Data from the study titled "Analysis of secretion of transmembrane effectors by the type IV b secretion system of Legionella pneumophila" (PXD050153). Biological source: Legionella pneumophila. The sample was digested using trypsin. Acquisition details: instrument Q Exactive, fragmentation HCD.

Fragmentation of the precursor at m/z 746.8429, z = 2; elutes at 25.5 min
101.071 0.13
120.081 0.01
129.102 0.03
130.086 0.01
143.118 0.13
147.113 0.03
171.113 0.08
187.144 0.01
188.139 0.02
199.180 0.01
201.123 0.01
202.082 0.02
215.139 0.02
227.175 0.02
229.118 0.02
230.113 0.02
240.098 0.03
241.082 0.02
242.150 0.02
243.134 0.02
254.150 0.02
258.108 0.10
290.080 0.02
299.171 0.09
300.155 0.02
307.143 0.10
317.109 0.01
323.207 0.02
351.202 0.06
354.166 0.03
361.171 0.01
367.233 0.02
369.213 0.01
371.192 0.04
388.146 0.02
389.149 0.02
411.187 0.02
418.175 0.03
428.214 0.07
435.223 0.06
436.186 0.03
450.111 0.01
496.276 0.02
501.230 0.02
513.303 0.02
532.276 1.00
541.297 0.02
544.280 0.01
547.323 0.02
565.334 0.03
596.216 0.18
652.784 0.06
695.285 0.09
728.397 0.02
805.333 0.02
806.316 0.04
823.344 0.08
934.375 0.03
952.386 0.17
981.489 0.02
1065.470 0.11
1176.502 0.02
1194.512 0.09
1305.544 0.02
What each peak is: 147.113 y1, 307.143 y2, 436.186 y3, 596.216 y4, 695.285 y5, 823.344 y6, 952.386 y7, 1065.470 y8, 1194.512 y9, 171.113 b2, 299.171 b3, 428.214 b4, 541.297 b5, 129.102 y1-H2O, 130.086 y1-NH3, 418.175 y3-H2O, 805.333 y6-H2O, 806.316 y6-NH3, 934.375 y7-H2O, 1176.502 y9-H2O, 1305.544 y10-NH3, 652.784 y10-H2O 2+, 411.187 b4-NH3, 143.118 a2, 513.303 a5, 215.139 int(EL-CO), 230.113 int(QE-CO), 240.098 int(QE-H2O), 242.150 int(LQ), 243.134 int(EL), 258.108 int(QE), 290.080 int(C[+57.0215]E), 371.192 int(LQE), 389.149 int(VC[+57.0215]E), 450.111 int(C[+57.0215]EC[+57.0215]), 101.071 Imm-Q
Call: GLQELEQVC[+57.0215]EC[+57.0215]K
P(correct): 99%
Could also be: none
Monoisotopic mass: 1491.6698 Da
Precursor mass error: +1.0 ppm
Bond coverage: 10 of 11
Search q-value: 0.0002
Measured neutral mass: 1491.671 Da
Stretches of unproven order: G1-L2